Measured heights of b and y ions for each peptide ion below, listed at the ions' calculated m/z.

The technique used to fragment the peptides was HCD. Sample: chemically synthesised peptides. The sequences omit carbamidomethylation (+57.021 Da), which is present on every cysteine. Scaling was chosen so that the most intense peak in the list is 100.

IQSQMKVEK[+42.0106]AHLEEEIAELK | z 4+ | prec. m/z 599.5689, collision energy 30
147.113 (Intensität 10) y1
242.150 (Intensität 16) b2
260.197 (Intensität 18) y2
389.239 (Intensität 2) y3
460.277 (Intensität 3) y4
573.361 (Intensität 3) y5
588.281 (Intensität 1) b5
605.819 (Intensität 4) y10²⁺
641.338 (Intensität 2) y11²⁺
647.012 (Intensität 5) y16³⁺
661.848 (Intensität 3) b11²⁺
689.698 (Intensität 3) y17³⁺
702.403 (Intensität 2) y6
718.390 (Intensität 3) b12²⁺
718.709 (Intensität 100) y18³⁺
726.391 (Intensität 6) y12²⁺
750.388 (Intensität 4) b19³⁺
761.395 (Intensität 45) y19³⁺
790.912 (Intensität 8) y13²⁺
831.446 (Intensität 4) y7
840.446 (Intensität 16) y14²⁺
904.494 (Intensität 11) y15²⁺
911.954 (Intensität 8) b15²⁺
960.488 (Intensität 7) y8
968.496 (Intensität 1) b16²⁺
970.014 (Intensität 8) y16²⁺
1004.014 (Intensität 6) b17²⁺
1073.573 (Intensität 5) y9
1210.631 (Intensität 1) y10

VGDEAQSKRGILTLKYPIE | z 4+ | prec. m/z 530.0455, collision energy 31
148.060 (Intensität 29) y1
157.097 (Intensität 7) b2
261.145 (Intensität 2) y2
272.124 (Intensität 3) b3
358.197 (Intensität 15) y3
401.167 (Intensität 2) b4
521.261 (Intensität 8) y4
571.302 (Intensität 2) b11²⁺
573.005 (Intensität 5) y15³⁺
587.328 (Intensität 8) b16³⁺
616.019 (Intensität 13) y16³⁺
619.679 (Intensität 14) b17³⁺
627.844 (Intensität 2) b12²⁺
649.356 (Intensität 5) y5
651.893 (Intensität 1) y11²⁺
654.362 (Intensität 17) y17³⁺
657.374 (Intensität 10) b18³⁺
673.369 (Intensität 100) y18³⁺
678.367 (Intensität 3) b13²⁺
715.940 (Intensität 1) y12²⁺
734.910 (Intensität 4) b14²⁺
759.456 (Intensität 4) y13²⁺
762.440 (Intensität 3) y6
798.957 (Intensität 6) b15²⁺
823.485 (Intensität 3) y14²⁺
859.004 (Intensität 3) y15²⁺
863.487 (Intensität 3) y7
880.489 (Intensität 6) b16²⁺
923.525 (Intensität 1) y16²⁺
976.571 (Intensität 2) y8

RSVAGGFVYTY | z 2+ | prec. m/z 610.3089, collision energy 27
182.081 (Intensität 27) y1
283.129 (Intensität 57) y2
338.182 (Intensität 3) b7²⁺
343.209 (Intensität 1) b3
387.716 (Intensität 13) b8²⁺
414.246 (Intensität 2) b4
446.192 (Intensität 11) y3
469.248 (Intensität 8) b9²⁺
519.772 (Intensität 22) b10²⁺
528.289 (Intensität 4) b6
675.357 (Intensität 28) b7
774.426 (Intensität 100) b8
937.489 (Intensität 80) b9
1038.537 (Intensität 22) b10

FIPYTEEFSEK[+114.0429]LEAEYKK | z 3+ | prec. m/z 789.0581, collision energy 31
147.113 (Intensität 7) y1
261.160 (Intensität 15) b2
275.208 (Intensität 8) y2
438.271 (Intensität 10) y3
561.811 (Intensität 5) y8²⁺
567.314 (Intensität 6) y4
626.333 (Intensität 2) y9²⁺
638.351 (Intensität 15) y5
669.849 (Intensität 6) y10²⁺
743.383 (Intensität 8) y11²⁺
767.393 (Intensität 17) y6
807.904 (Intensität 8) y12²⁺
872.425 (Intensität 10) y13²⁺
880.477 (Intensität 16) y7
922.949 (Intensität 56) y14²⁺
1004.481 (Intensität 31) y15²⁺
1053.007 (Intensität 100) y16²⁺
1122.615 (Intensität 7) y8
1251.658 (Intensität 5) y9
1338.690 (Intensität 11) y10
1485.758 (Intensität 6) y11
1614.801 (Intensität 3) y12

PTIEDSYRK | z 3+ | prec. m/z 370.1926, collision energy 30
147.113 (Intensität 5) y1
199.108 (Intensität 18) b2
233.642 (Intensität 5) y3²⁺
277.158 (Intensität 35) y4²⁺
303.214 (Intensität 8) y2
312.192 (Intensität 8) b3
334.672 (Intensität 9) y5²⁺
399.193 (Intensität 5) y6²⁺
441.234 (Intensität 6) b4
455.735 (Intensität 19) y7²⁺
466.277 (Intensität 18) y3
506.259 (Intensität 12) y8²⁺
553.309 (Intensität 29) y4
556.261 (Intensität 6) b5
668.336 (Intensität 38) y5
797.379 (Intensität 100) y6

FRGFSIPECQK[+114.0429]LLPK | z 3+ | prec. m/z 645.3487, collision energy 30
147.113 (Intensität 9) y1
244.166 (Intensität 70) y2
304.177 (Intensität 2) b2
354.695 (Intensität 1) b6²⁺
357.250 (Intensität 13) y3
403.221 (Intensität 3) b7²⁺
470.334 (Intensität 4) y4
500.784 (Intensität 8) y7²⁺
508.267 (Intensität 4) b4
595.299 (Intensität 35) b5
613.832 (Intensität 57) y9²⁺
708.383 (Intensität 100) b6
712.472 (Intensität 10) y5
732.856 (Intensität 5) b11²⁺
789.398 (Intensität 6) b12²⁺
840.530 (Intensität 8) y6
845.940 (Intensität 5) b13²⁺
934.478 (Intensität 17) b8
1000.561 (Intensität 16) y7
1094.509 (Intensität 3) b9
1129.603 (Intensität 9) y8
1222.567 (Intensität 5) b10
1226.656 (Intensität 12) y9

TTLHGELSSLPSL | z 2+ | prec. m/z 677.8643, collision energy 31
110.071 (Intensität 3) imm. H
132.102 (Intensität 5) y1
203.103 (Intensität 2) b2
219.134 (Intensität 14) y2
316.187 (Intensität 100) y3
429.271 (Intensität 3) y4
453.246 (Intensität 7) b4
510.267 (Intensität 3) b5
612.317 (Intensität 1) b12²⁺
639.310 (Intensität 11) b6
752.394 (Intensität 13) b7
839.426 (Intensität 9) b8
926.458 (Intensität 13) b9
1039.542 (Intensität 17) y10

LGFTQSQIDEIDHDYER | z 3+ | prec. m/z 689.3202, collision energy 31
171.113 (Intensität 28) b2
175.119 (Intensität 22) y1
304.162 (Intensität 7) y2
318.181 (Intensität 19) b3
360.159 (Intensität 15) y5²⁺
417.672 (Intensität 8) y6²⁺
419.229 (Intensität 11) b4
467.225 (Intensität 39) y3
474.215 (Intensität 9) y7²⁺
538.736 (Intensität 15) y8²⁺
547.287 (Intensität 4) b5
582.252 (Intensität 25) y4
596.249 (Intensität 29) y9²⁺
652.791 (Intensität 32) y10²⁺
716.821 (Intensität 16) y11²⁺
719.311 (Intensität 46) y5
760.337 (Intensität 100) y12²⁺
762.378 (Intensität 3) b7
824.366 (Intensität 21) y13²⁺
834.338 (Intensität 45) y6
874.890 (Intensität 43) y14²⁺
947.422 (Intensität 19) y7
948.424 (Intensität 17) y15²⁺
976.935 (Intensität 26) y16²⁺
1076.464 (Intensität 17) y8
1191.491 (Intensität 41) y9
1304.575 (Intensität 20) y10
1432.634 (Intensität 4) y11
1519.666 (Intensität 10) y12

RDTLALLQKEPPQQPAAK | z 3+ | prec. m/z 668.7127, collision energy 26
147.113 (Intensität 3) y1
218.150 (Intensität 2) y2
335.698 (Intensität 2) b6²⁺
370.208 (Intensität 1) y7²⁺
386.240 (Intensität 12) y4
392.240 (Intensität 5) b7²⁺
418.735 (Intensität 32) y8²⁺
483.256 (Intensität 3) y9²⁺
486.267 (Intensität 2) b4
520.317 (Intensität 3) b9²⁺
547.304 (Intensität 9) y10²⁺
557.304 (Intensität 5) b5
584.838 (Intensität 100) b10²⁺
611.333 (Intensität 4) y11²⁺
633.364 (Intensität 8) b11²⁺
667.875 (Intensität 2) y12²⁺
670.388 (Intensität 21) b6
739.410 (Intensität 8) y7
745.920 (Intensität 3) b13²⁺
783.472 (Intensität 19) b7
809.949 (Intensität 14) b14²⁺
836.462 (Intensität 81) y8
893.994 (Intensität 3) b16²⁺
911.531 (Intensität 26) b8
929.513 (Intensität 7) b17²⁺
965.505 (Intensität 17) y9
1039.626 (Intensität 7) b9
1093.600 (Intensität 8) y10
1168.668 (Intensität 9) b10

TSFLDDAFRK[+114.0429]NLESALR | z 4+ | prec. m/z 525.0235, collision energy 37
175.119 (Intensität 18) y1
189.087 (Intensität 20) b2
288.203 (Intensität 4) y2
336.155 (Intensität 2) b3
359.240 (Intensität 7) y3
446.272 (Intensität 54) y4
575.315 (Intensität 34) y5
600.844 (Intensität 5) y9²⁺
674.378 (Intensität 15) y10²⁺
688.399 (Intensität 8) y6
709.897 (Intensität 33) y11²⁺
767.410 (Intensität 43) y12²⁺
802.442 (Intensität 8) y7
824.924 (Intensität 100) y13²⁺
826.407 (Intensität 12) b13²⁺
881.466 (Intensität 40) y14²⁺
1044.580 (Intensität 4) y8